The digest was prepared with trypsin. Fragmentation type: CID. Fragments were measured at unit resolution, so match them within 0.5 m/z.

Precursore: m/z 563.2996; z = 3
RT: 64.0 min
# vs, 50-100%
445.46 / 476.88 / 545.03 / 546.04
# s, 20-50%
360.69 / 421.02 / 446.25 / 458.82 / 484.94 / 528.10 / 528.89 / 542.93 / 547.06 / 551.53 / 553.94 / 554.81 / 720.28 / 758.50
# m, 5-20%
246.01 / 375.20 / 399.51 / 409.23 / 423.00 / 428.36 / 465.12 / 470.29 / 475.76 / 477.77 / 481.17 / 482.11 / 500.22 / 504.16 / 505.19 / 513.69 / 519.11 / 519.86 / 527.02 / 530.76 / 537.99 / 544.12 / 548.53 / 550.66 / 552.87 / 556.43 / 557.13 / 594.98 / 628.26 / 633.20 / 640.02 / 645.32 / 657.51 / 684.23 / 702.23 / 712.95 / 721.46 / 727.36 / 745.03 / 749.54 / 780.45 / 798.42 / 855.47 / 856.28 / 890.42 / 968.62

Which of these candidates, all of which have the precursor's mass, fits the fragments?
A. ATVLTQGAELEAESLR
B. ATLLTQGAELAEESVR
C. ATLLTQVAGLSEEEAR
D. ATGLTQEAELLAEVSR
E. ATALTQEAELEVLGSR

Result: C, ATLLTQVAGLSEEEAR. Tally of matched b and y ions: 5 for A, 9 for B, 21 for C, 3 for D and 2 for E.

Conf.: very high
Ions assigned: y2 (246.01), y6^2+ (360.69), y3 (375.20), b9^2+ (428.36), y8^2+ (445.46), y9^2+ (481.17), b10^2+ (484.94), b5 (500.22), y4 (504.16), y4 iso1 (505.19), b11-H2O^2+ (519.11), b11^2+ (528.10), y10^2+ (530.76), y11^2+ (594.98), b6 (628.26), y5 (633.20), y12^2+ (645.32), b13^2+ (657.51), y6-H2O or y13^2+ (702.23), b14-H2O^2+ (712.95), y6 (720.28), y6 iso1 (721.46), b7 (727.36), y14^2+ (758.50), b8-H2O (780.45), b8 (798.42), b9 (855.47), b9 iso1 (856.28), y8 (890.42), b10 (968.62)